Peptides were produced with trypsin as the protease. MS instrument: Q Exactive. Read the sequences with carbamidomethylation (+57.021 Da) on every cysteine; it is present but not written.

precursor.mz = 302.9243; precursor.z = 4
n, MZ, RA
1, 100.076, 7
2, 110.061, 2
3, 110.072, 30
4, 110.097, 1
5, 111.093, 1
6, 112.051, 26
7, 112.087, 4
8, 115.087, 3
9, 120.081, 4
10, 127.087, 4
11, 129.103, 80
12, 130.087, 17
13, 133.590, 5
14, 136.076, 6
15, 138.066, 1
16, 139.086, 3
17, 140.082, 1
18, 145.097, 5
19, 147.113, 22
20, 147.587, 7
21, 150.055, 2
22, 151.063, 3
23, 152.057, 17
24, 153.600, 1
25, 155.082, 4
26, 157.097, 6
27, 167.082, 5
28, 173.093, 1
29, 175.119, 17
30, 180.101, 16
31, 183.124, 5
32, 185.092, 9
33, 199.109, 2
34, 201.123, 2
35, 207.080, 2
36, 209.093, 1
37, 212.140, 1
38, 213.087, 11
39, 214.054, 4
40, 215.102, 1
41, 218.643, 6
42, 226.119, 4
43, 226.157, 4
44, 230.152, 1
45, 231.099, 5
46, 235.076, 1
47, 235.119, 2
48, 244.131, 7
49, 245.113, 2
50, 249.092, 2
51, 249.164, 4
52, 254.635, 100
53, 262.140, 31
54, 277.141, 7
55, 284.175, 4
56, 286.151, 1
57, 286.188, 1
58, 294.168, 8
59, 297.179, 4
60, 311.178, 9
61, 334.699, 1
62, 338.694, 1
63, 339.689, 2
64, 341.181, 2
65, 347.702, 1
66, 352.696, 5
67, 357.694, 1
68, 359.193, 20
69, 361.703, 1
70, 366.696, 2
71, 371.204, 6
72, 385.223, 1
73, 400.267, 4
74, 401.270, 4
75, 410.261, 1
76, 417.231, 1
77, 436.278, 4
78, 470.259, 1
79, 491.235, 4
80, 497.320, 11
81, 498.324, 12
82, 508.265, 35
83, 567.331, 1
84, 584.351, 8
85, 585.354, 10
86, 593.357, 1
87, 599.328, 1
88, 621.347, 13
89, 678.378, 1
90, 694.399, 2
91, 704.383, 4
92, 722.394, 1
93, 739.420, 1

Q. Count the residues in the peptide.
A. The peptide is 10 residues long.

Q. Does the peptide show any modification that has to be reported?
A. No modifications to list.

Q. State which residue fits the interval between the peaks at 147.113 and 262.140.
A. They sit 115.027 apart, and that matches aspartate (D) (residue mass 115.027).

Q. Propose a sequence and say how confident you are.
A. HRVDLTKPDK [high, 99%]

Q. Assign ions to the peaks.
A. [(147.113, "y1"), (262.140, "y2"), (359.193, "y3"), (180.101, "y3++"), (294.168, "b2"), (147.587, "b2++"), (508.265, "b4"), (254.635, "b4++"), (621.347, "b5"), (311.178, "b5++"), (722.394, "b6"), (361.703, "b6++"), (129.103, "y1-H2O"), (130.087, "y1-NH3"), (244.131, "y2-H2O"), (245.113, "y2-NH3"), (341.181, "y3-H2O"), (470.259, "y4-NH3"), (277.141, "b2-NH3"), (491.235, "b4-NH3"), (704.383, "b6-H2O"), (352.696, "b6-H2O++"), (417.231, "b7-NH3++"), (593.357, "a5"), (694.399, "a6"), (185.092, "internal PD-CO"), (212.140, "internal TK-H2O"), (213.087, "internal PD"), (215.102, "internal VD"), (226.157, "internal KP"), (230.152, "internal TK"), (371.204, "internal RVD"), (110.072, "immonium H"), (112.087, "immonium R-NH3")]

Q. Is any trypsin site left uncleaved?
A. The missed-cleavage count is 1, with no cut after R2.